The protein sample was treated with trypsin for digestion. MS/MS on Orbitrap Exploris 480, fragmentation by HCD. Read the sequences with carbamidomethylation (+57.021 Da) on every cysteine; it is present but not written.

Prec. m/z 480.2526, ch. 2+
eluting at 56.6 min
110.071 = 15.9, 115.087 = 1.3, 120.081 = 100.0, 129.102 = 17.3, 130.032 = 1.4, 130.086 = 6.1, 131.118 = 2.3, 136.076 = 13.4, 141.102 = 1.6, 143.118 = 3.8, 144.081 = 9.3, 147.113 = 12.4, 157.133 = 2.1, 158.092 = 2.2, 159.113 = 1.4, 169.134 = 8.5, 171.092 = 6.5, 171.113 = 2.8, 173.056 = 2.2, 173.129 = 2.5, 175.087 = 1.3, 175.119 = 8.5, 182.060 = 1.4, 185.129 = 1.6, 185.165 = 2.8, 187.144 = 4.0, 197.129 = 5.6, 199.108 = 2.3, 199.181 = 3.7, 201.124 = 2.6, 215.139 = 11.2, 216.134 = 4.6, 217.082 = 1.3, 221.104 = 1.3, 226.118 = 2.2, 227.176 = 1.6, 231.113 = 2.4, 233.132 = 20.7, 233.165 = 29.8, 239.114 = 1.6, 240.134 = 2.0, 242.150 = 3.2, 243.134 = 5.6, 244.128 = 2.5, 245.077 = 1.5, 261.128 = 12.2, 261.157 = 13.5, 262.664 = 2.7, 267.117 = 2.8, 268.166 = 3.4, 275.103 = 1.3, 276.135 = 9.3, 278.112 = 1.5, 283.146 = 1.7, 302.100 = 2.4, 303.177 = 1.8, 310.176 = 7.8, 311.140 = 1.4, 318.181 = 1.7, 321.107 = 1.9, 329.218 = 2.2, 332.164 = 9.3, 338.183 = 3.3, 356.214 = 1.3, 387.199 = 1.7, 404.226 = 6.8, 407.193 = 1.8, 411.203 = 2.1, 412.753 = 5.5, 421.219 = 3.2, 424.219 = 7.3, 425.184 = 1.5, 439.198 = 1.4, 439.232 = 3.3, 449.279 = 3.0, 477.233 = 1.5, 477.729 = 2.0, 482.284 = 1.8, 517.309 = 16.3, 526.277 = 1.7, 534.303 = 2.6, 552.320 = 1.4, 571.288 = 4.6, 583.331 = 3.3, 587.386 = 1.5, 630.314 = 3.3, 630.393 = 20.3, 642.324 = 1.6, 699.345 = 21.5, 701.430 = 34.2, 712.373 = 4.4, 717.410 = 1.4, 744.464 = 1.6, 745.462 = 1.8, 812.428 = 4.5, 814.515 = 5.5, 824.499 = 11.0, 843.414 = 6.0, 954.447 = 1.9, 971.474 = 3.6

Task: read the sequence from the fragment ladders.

A neutral mass of 958.491 Da follows from the precursor at m/z 480.2526 with charge 2+.

y-ion ladder, read starting at the C-terminus, from H2O plus a proton (19.018):
y1 147.113: +128.095 = K
y3 424.219: +277.106 = possibly N + Y
y4 571.288: +147.069 = F
y5 642.324: +71.036 = A
y7 812.428: +170.104 = possibly A + V, or G + L/I
From the last y ion to the whole peptide (MH+): 147.07 = F

The b ions, taken from the N-terminus, build up from a proton (1.007):
b2 261.157: +260.150 = possibly F + L/I
b3 318.181: +57.024 = G
b ion 699.345: +381.164 = unidentified residues
Step from the last b ion to MH+ less water: 242.14 = possibly E + L/I, or K + N

Joining the ladders at b 261.157 and y 812.428: 113.08 = L/I
Joining the ladders at b 699.345 and y 424.219: 163.06 = Y
Joining the ladders at b 699.345 and y 147.113: 114.05 = N

This spectrum was matched to FLGAFYNK, which has a computed mass of 958.491 Da. The ladders do not distinguish L from I.

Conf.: 99%
Identified fragments: 120.081 = imm F, 233.165 = a(2)+, 699.345 = b(6)+, 129.102 = y(1)-H2O+, 261.157 = b(2)+, 136.076 = imm Y, 147.113 = y(1)+, 276.135 = int(GAF), 424.219 = y(3)+, 130.086 = y(1)-NH3+, 571.288 = y(4)+, 812.428 = y(7)+, 242.150 = int(LGA), 244.128 = y(2)-NH3+, 407.193 = y(3)-NH3+, 318.181 = b(3)+, 642.324 = y(5)+, 425.184 = int(FYN), 439.198 = int(GAFY)
Likely co-fragmented peptide: IEILQMETAHVR, charge 3, m/z 480.59; its peaks: 175.119 = y(1)+, 243.134 = b(2)+, 482.284 = y(4)+, 583.331 = y(5)+, 712.373 = y(6)+, 843.414 = y(7)+, 971.474 = y(8)+